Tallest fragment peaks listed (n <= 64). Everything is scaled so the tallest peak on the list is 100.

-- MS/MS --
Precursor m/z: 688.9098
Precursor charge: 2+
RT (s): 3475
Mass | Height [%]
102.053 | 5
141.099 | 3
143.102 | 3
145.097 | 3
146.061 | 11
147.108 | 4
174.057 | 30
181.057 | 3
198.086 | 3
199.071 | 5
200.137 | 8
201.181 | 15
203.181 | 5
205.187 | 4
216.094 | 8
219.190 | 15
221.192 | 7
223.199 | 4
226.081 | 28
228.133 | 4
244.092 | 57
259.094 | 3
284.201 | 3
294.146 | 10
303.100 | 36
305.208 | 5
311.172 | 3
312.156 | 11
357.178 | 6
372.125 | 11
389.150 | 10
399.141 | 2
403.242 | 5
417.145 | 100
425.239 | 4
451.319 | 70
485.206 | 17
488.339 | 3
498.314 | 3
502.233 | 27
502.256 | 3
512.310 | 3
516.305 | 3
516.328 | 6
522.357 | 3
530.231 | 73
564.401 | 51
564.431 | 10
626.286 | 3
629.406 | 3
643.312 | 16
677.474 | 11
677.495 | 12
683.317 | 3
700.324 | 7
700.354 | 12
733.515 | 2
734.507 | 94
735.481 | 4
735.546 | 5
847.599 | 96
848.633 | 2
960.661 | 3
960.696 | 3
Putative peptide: (ac)-MENILGLIK(itraq8) (confidence 0.99)
Theoretical neutral mass: 1375.8052 Da | Precursor mass error: -0.1 ppm | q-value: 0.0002
Ions assigned:
ion	m/z
a1	146.061
b1	174.057
int(EN-H2O)	226.081
int(NI)	228.133
int(EN)	244.092
b2	303.100
int(ENI)	357.178
a3	389.150
b3-H2O	399.141
b3	417.145
y1	451.319
a4	502.233
b4	530.231
y2	564.401
b5-NH3	626.286
b5	643.312
y3	677.495
b6-NH3	683.317
b6	700.324
y4	734.507
y5	847.599
y6	960.661

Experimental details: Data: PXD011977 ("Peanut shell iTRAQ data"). Organism of origin: Arachis hypogaea. Sample conditions: run type: fraction series; material: shell; extract: high-pH reversed-phase peptide fraction; itraq channels: mixed treatment conditions. Peptides were produced with trypsin as the protease. Tandem mass spectra were obtained on TripleTOF 5600.